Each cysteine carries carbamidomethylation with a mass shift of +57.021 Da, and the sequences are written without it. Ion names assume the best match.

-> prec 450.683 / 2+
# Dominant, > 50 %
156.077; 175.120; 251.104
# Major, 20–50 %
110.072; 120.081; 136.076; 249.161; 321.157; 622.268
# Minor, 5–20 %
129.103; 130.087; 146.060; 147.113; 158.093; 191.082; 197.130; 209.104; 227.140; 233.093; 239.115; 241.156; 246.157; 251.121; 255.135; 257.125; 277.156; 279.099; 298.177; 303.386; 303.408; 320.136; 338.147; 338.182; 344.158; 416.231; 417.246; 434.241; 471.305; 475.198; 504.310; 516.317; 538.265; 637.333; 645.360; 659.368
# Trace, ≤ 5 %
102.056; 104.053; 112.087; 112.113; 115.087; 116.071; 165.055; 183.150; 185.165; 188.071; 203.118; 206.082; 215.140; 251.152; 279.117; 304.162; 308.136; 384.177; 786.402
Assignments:
y(1) 156.077
y(2) 257.125
y(3) 344.158
y(4) 475.198
y(5) 622.268
b(2) 279.099
y(2)-H2O 239.115
a(2) 251.104
FM-CO internal 251.121
FM internal 279.117
imm. M 104.053
imm. H 110.072
imm. F 120.081
imm. Y 136.076
Candidates:
  DYFMSTH	98%
Modified residues: none
Formula: C40H53N9O13S
Monoisotopic mass: 899.3484 Da
Explained intensity: 44%
Protein: Mitochondrial pyruvate carrier 1 (Mpc1, Q7KSC4)
Species: Drosophila melanogaster

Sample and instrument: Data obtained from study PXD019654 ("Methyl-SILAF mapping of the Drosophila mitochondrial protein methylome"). Sampled organism(s): Drosophila melanogaster. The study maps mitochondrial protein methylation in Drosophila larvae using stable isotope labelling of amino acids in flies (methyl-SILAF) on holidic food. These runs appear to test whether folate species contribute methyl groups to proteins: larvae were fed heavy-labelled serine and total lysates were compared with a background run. The protein sample was treated with trypsin for digestion. The peptide ions were fragmented by HCD.